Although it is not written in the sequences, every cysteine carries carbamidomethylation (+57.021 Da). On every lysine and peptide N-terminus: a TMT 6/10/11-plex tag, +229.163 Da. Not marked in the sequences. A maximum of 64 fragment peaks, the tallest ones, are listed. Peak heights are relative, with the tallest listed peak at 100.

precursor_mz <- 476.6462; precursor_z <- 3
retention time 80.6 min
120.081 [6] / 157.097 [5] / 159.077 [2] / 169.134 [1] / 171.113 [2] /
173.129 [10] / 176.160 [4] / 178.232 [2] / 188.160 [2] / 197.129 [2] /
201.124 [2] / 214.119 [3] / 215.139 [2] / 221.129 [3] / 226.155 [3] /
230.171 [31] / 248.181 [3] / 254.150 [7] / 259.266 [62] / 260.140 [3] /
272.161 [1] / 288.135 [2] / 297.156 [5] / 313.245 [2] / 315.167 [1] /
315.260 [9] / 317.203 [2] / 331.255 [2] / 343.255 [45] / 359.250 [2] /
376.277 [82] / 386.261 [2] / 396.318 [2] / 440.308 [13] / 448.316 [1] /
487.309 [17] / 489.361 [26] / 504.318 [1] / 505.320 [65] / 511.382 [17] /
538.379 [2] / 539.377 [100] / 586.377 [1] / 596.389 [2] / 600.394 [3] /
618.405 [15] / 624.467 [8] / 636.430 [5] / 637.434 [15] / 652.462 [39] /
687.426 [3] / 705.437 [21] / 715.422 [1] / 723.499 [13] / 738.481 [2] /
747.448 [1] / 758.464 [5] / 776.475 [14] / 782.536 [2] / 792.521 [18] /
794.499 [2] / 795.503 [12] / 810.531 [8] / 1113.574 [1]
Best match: LPVIASLEK
ID confidence: near certain, 99%
Monoisotopic mass: 1426.9165 Da
Precursor error: +0.2 ppm
Cleavages seen: 8 of 8
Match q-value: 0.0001
Taxon: Bacillus subtilis
Residues the ladder does not order: none
Marked peaks:
120.081 [6] <unassigned> / 157.097 [5] <unassigned> / 159.077 [2] <AS internal> / 169.134 [1] <PV-CO internal> / 171.113 [2] <unassigned> /
173.129 [10] <SL-CO internal> / 176.160 [4] <unassigned> / 178.232 [2] <unassigned> / 188.160 [2] <unassigned> / 197.129 [2] <PV internal> /
201.124 [2] <SL internal> / 214.119 [3] <unassigned> / 215.139 [2] <unassigned> / 221.129 [3] <unassigned> / 226.155 [3] <unassigned> /
230.171 [31] <cleaved tag> / 248.181 [3] <unassigned> / 254.150 [7] <IAS-H2O internal> / 259.266 [62] <unassigned> / 260.140 [3] <unassigned> /
272.161 [1] <IAS internal> / 288.135 [2] <unassigned> / 297.156 [5] <unassigned> / 313.245 [2] <unassigned> / 315.167 [1] <unassigned> /
315.260 [9] <a1> / 317.203 [2] <unassigned> / 331.255 [2] <unassigned> / 343.255 [45] <b1> / 359.250 [2] <y1-NH3> /
376.277 [82] <y1> / 386.261 [2] <unassigned> / 396.318 [2] <unassigned> / 440.308 [13] <b2> / 448.316 [1] <unassigned> /
487.309 [17] <y2-H2O> / 489.361 [26] <unassigned> / 504.318 [1] <unassigned> / 505.320 [65] <y2> / 511.382 [17] <a3> /
538.379 [2] <unassigned> / 539.377 [100] <b3> / 586.377 [1] <unassigned> / 596.389 [2] <unassigned> / 600.394 [3] <y3-H2O> /
618.405 [15] <y3> / 624.467 [8] <a4> / 636.430 [5] <unassigned> / 637.434 [15] <unassigned> / 652.462 [39] <b4> /
687.426 [3] <y4-H2O> / 705.437 [21] <y4> / 715.422 [1] <unassigned> / 723.499 [13] <b5> / 738.481 [2] <unassigned> /
747.448 [1] <unassigned> / 758.464 [5] <y5-H2O> / 776.475 [14] <y5> / 782.536 [2] <a6> / 792.521 [18] <b6-H2O> /
794.499 [2] <unassigned> / 795.503 [12] <unassigned> / 810.531 [8] <b6> / 1113.574 [1] <unassigned>

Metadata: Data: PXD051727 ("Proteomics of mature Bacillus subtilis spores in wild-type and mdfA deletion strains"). Organism(s): Bacillus subtilis PY79. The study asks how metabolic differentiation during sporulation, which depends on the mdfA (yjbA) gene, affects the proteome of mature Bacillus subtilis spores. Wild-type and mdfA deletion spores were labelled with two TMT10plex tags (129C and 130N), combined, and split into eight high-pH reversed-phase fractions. Conditions of this sample: strain: PY79; material: mature spores; extract: high pH reversed-phase peptide fraction; fraction: 6. The peptides result from digestion with trypsin. For these measurements the instrument was Orbitrap Fusion.